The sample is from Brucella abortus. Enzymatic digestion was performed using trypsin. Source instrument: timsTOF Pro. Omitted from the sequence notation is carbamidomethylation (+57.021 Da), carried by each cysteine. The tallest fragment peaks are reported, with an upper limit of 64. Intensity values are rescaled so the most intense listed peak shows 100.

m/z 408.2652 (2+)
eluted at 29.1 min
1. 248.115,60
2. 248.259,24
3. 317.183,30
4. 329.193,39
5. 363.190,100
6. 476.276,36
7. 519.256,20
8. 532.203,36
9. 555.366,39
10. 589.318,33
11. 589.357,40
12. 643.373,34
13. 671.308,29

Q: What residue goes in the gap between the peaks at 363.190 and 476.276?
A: gap=113.086; residue=leucine or isoleucine (L/I); residue mass=113.084

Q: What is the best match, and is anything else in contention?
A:
- IILITDK	very strong

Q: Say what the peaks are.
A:
  363.190 y3
  476.276 y4
  589.357 y5

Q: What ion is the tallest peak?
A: The peak at m/z 363.190 is assigned to y3, which represents the last 3 residues (TDK), charge 1+.

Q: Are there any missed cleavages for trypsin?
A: Zero.